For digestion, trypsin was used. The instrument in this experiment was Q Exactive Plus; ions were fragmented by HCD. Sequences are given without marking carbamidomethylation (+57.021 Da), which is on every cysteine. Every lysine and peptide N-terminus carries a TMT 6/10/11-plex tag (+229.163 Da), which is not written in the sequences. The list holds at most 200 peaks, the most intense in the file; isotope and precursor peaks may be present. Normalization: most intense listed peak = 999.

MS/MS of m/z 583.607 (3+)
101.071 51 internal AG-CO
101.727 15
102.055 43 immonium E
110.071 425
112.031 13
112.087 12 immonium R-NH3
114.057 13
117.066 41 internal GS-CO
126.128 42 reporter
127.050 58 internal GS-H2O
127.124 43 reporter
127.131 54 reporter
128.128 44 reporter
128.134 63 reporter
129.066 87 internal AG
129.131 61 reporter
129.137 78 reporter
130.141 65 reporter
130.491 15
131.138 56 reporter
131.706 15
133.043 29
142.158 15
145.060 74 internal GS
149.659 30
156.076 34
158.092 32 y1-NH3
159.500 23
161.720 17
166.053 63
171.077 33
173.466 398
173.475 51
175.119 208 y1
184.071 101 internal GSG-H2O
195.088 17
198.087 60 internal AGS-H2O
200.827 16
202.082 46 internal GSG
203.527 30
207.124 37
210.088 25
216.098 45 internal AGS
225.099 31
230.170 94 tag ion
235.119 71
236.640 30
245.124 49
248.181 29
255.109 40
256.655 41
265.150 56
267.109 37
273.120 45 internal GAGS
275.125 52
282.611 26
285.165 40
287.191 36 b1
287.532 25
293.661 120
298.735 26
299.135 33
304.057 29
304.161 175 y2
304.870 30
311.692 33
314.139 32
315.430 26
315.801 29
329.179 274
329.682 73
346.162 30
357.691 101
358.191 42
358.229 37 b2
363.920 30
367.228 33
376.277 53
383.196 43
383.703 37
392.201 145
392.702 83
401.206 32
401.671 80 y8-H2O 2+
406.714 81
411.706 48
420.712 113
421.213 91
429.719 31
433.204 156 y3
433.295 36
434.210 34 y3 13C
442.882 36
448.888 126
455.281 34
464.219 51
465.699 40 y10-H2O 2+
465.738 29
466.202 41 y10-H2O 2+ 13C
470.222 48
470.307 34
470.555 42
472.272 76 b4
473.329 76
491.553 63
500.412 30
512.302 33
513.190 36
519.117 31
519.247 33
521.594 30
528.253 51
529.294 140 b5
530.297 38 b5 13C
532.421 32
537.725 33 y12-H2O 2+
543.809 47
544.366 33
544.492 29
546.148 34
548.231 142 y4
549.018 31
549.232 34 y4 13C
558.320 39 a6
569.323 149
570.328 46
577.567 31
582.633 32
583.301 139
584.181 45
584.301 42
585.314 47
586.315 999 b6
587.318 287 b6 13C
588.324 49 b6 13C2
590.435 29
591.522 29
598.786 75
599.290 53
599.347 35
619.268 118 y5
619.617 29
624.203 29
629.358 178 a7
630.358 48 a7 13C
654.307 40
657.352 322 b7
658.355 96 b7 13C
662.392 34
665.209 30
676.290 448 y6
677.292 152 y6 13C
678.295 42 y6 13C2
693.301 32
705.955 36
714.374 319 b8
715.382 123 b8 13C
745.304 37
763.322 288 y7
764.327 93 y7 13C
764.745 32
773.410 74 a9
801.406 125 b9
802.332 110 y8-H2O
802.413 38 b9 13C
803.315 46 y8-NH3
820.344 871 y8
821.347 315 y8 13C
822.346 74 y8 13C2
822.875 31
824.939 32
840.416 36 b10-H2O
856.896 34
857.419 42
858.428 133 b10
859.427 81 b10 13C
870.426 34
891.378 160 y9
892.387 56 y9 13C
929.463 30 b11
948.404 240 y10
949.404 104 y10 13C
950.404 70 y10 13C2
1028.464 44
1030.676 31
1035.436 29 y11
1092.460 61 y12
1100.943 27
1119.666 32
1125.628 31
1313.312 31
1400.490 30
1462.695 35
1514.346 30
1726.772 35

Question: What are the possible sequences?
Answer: GAGGGGAGSGAGSGADEER
Reliability: 0.99

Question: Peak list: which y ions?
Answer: y1, y2, y3, y4, y5, y6, y7, y8, y9, y10, y11 and y12.